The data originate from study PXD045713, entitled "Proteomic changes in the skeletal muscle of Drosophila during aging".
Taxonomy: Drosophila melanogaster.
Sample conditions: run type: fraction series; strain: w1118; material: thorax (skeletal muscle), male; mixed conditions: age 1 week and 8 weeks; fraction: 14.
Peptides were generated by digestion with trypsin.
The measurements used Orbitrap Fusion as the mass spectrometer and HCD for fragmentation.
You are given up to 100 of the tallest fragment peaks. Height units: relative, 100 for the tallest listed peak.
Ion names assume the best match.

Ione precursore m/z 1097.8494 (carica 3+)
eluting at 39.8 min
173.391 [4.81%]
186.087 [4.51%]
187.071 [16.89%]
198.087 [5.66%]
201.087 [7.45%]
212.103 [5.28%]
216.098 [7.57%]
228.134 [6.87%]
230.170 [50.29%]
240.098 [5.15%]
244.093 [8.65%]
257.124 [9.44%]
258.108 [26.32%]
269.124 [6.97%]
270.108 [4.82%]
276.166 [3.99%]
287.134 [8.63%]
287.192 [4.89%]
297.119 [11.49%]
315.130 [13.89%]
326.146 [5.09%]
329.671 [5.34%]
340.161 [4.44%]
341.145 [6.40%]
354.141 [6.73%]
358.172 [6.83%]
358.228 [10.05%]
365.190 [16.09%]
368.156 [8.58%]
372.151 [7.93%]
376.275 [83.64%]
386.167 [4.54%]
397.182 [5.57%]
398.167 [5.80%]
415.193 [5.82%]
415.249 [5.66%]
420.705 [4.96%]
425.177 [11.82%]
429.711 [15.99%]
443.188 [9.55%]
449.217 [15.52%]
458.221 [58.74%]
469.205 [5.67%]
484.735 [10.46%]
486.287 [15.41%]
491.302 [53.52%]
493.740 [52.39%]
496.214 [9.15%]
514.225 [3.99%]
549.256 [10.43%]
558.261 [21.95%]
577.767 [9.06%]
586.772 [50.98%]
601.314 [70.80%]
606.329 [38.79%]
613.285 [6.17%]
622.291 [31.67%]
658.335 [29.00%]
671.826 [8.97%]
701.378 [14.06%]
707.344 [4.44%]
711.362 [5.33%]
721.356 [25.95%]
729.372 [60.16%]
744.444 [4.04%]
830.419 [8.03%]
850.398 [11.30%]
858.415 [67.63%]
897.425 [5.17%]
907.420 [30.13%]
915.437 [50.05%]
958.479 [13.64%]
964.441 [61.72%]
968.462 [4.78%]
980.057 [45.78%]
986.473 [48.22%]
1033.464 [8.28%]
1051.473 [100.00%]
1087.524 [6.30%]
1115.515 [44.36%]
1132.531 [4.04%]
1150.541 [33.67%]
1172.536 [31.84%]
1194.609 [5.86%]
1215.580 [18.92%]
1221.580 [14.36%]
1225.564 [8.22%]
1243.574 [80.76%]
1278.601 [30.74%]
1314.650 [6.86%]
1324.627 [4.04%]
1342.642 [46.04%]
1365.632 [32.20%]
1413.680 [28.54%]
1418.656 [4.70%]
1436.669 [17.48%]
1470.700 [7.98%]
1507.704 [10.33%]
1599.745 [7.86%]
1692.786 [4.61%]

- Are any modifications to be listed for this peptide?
  Yes, the peptide carries a TMT 6/10/11-plex tag on the N-terminus and a TMT 6/10/11-plex tag on K34.

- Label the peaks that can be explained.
  376.275: y1+
491.302: y2+
606.329: y3+
721.356: y4+
850.398: y5+
907.420: y6+
964.441: y7+
1051.473: y8+
1150.541: y9+
1221.580: y10+
1278.601: y11+
1365.632: y12+
1436.669: y13+
1507.704: y14+
1692.786: y17+
287.192: b1+
358.228: b2+
415.249: b3+
486.287: b4+
601.314: b5+
658.335: b6+
729.372: b7+
858.415: b8+
915.437: b9+
986.473: b10+
1115.515: b11+
1172.536: b12+
1243.574: b13+
1342.642: b14+
1413.680: b15+
1470.700: b16+
1599.745: b17+
1033.464: y8-H2O+
1132.531: y9-H2O+
1418.656: y13-H2O+
711.362: b7-H2O+
897.425: b9-H2O+
968.462: b10-H2O+
1225.564: b13-H2O+
1324.627: b14-H2O+
701.378: a7+
830.419: a8+
958.479: a10+
1087.524: a11+
1215.580: a13+
1314.650: a14+
186.087: int. GGA
187.071: int. AD
198.087: int. ASG-H2O
201.087: int. AE
216.098: int. ASG
228.134: int. GAV
240.098: int. GAE-H2O
244.093: int. GAD
257.124: int. GGAA
258.108: int. GAE
287.134: int. AASG
315.130: int. AGAD
230.170: tag ion

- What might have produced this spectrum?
  [TMT6plex]-GAGADGAEGAEGAVAGEGGAAASGAVSGGEDDDK[TMT6plex]
ID confidence: confident

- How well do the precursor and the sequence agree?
  Error in ppm: +2.6 (calculated m/z 1097.8465).

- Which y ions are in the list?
  y1, y2, y3, y4, y5, y6, y7, y8, y9, y10, y11, y12, y13, y14 and y17.

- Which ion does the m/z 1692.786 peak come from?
  What appears at m/z 1692.786 is y17+, namely the last 17 residues (GGAAASGAVSGGEDDDK), charge 1+.